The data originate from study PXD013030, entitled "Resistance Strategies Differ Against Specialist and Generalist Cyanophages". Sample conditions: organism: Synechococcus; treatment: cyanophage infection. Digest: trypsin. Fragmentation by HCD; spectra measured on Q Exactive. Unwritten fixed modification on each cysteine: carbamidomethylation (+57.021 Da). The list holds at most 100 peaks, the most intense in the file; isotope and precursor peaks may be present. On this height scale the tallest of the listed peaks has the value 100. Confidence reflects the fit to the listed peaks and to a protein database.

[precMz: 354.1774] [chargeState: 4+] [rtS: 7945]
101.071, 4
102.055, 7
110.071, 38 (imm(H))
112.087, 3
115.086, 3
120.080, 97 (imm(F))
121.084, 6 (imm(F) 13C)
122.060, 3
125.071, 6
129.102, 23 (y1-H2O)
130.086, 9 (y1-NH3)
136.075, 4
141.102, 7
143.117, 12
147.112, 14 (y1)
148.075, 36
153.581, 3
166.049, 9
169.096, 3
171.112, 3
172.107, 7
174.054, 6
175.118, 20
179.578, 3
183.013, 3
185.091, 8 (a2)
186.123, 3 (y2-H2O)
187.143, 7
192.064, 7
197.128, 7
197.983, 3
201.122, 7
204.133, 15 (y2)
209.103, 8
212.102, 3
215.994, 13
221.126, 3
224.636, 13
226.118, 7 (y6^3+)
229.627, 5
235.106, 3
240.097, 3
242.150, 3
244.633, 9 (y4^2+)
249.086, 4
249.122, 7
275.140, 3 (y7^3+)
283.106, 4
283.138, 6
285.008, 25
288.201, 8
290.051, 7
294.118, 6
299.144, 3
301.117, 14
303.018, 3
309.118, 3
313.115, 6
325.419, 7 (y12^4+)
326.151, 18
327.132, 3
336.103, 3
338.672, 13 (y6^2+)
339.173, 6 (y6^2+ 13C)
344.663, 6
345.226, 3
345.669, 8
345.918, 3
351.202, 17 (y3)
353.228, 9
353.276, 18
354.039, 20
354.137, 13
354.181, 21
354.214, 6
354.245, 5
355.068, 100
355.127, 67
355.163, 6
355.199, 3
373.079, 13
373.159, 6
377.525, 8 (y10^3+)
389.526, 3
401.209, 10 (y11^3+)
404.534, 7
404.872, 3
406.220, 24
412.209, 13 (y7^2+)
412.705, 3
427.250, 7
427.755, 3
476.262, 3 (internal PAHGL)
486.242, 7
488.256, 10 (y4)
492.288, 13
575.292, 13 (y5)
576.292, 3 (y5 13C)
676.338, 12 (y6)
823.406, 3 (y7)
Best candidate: DPAHGLFTSHFGK
ID confidence: 0.99
Calculated monoisotopic mass: 1412.6837 Da
Mass error: -2.3 ppm
Matched intensity: 33%
Backbone bonds with an ion: 10 of 12
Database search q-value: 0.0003
Precursor neutral mass: 1412.680 Da
Order not shown by the fragments: H4-L6